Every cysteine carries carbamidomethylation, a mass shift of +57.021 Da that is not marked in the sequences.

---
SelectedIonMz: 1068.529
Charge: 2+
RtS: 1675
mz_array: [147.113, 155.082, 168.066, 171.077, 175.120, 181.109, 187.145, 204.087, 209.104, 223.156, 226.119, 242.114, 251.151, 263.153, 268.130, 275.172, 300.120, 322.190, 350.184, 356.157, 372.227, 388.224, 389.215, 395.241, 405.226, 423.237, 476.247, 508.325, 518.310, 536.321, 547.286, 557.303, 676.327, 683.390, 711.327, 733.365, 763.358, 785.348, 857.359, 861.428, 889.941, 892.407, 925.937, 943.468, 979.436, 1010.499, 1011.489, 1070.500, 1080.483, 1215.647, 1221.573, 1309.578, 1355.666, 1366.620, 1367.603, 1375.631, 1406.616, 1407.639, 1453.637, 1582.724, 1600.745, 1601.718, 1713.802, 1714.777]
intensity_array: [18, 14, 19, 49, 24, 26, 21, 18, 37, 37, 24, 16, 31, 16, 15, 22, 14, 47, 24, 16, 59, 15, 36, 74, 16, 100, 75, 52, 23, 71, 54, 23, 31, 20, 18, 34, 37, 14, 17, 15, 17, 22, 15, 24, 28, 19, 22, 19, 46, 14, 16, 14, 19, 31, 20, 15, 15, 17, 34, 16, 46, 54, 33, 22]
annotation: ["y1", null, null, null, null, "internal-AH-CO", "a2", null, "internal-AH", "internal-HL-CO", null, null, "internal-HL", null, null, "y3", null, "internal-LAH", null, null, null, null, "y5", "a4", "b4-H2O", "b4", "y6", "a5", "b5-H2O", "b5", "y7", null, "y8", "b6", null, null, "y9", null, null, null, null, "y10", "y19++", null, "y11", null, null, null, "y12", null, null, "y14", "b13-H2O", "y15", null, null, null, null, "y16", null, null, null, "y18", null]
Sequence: TLAHLFSGTQTSESEASGGGAK (0.99)
Molecular formula: C89H142N26O35; Monoisotopic mass: 2135.0131 Da; Bonds covered: 16 of 21; Source protein: Myosin-2 (Myh2, H0V2N7); Organism: Cavia porcellus; Neutral mass: 2135.043 Da; Order not fixed by the main ion series: T1-A3, T9-Q10, G20-A21

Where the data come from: The study covers Rattus norvegicus and Cavia porcellus. Recorded for this sample: run type: fraction series; material: cochlea (whole tissue); health: healthy; extract: SDS-PAGE in-gel trypsin digest; fraction: gel slice 2. Protein cleavage by trypsin. These are HCD spectra acquired on Q Exactive.